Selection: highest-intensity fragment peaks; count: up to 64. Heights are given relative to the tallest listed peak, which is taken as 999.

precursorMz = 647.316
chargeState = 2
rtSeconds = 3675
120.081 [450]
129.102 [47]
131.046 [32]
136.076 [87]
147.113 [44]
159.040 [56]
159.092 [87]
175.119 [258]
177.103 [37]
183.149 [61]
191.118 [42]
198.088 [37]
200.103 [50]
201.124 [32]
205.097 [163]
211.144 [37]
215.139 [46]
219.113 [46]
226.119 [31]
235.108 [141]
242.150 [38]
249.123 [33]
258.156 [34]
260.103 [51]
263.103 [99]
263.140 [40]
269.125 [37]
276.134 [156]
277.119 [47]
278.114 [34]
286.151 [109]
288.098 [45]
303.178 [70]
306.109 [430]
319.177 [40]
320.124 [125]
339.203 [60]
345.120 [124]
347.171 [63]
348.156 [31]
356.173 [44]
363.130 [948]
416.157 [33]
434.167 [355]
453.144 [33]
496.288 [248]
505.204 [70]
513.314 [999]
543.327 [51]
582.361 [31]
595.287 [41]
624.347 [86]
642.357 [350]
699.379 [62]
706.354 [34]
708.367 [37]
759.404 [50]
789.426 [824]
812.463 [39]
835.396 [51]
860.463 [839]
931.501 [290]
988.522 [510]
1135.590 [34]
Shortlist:
#1 (+43.01)-DFGAAFEPLQR | 99%
Chemical formula: C58H84N16O18
Monoisotopic mass: 1292.6150 Da
Intensity explained: 85%
Bonds covered: 9 of 10
From protein: Nesprin-3 (SYNE3, Q6ZMZ3)
Position in protein: 552-562
Stretches of unproven order: P8-L9
Peaks accounted for: y4 at 513.314, b3 at 363.130, y7 at 860.463, y6 at 789.426, y9 at 988.522, immonium F at 120.081, b2 at 306.109, b4 at 434.167, y5 at 642.357, y8 at 931.501, y1 at 175.119, y4-17 at 496.288, int(FG) at 205.097, int(FGA) at 276.134, b3-18 at 345.120, y2-17 at 286.151, y5-18 at 624.347, b5 at 505.204, y2 at 303.178, int(FGAA) at 347.171, int(PL-28) at 183.149, int(PLQ) at 339.203, b1 at 159.040, int(GAA) at 200.103, int(FE) at 277.119, int(AF) at 219.113, b2-18 at 288.098, int(AF-28) at 191.118, int(LQ) at 242.150, int(PL) at 211.144, int(FG-28) at 177.103, y10 at 1135.590, a2 at 278.114, b4-18 at 416.157, int(FE-28) at 249.123, a1 at 131.046, int(AFE) at 348.156

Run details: Species of origin: Homo sapiens. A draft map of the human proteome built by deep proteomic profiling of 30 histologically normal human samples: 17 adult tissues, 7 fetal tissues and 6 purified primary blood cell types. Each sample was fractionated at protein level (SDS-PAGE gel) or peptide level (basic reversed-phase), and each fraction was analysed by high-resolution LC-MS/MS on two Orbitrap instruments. For digestion, trypsin was used. The experiment used HCD for fragmentation.